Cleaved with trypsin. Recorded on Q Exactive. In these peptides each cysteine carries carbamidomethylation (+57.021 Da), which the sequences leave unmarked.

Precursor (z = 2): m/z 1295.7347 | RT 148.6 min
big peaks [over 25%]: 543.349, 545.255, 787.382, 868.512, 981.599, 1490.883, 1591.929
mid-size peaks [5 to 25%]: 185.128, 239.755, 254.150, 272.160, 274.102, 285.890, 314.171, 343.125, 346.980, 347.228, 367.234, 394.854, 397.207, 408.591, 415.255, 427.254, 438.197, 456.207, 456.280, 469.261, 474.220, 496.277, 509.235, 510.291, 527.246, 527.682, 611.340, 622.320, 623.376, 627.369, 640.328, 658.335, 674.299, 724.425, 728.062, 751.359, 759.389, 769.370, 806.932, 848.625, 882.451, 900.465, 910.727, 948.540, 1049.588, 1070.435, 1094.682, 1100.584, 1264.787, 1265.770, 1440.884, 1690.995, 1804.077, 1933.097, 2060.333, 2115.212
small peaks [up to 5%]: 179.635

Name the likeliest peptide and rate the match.
SDASIAIEIVTPEGIILPLDPVSLK
Probability correct: 99%

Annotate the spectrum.
543.349	y5
868.512	y8
1490.883	y14
1591.929	y15
981.599	y9
787.382	b8
545.255	b6
1690.995	y16
343.125	b4-H2O
527.246	b6-H2O
769.370	b8-H2O
900.465	b9
456.207	b5-H2O
1094.682	y10
427.254	int. IAIE
640.328	b7-H2O
314.171	int. AIE
347.228	y3
1804.077	y17
185.128	int. IA
474.220	b5
272.160	int. ASI
623.376	int. PEGIIL
658.335	b7
1264.787	y12
1933.097	b19
274.102	b3
882.451	b9-H2O
397.207	int. PEGI
510.291	int. PEGII
1100.584	b11
254.150	int. ASI-H2O
759.389	a8

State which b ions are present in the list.
b3, b5, b6, b7, b8, b9, b11 and b19.

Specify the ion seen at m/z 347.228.
The ion y3 accounts for m/z 347.228: the last 3 residues (SLK), charge 1+.

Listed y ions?
y3, y5, y8, y9, y10, y12, y14, y15, y16 and y17.

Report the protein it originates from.
Complement C3-like (LOC115582874, A0A671YQN5), residues 168 to 192; the same sequence is also encoded elsewhere (other genes: 1).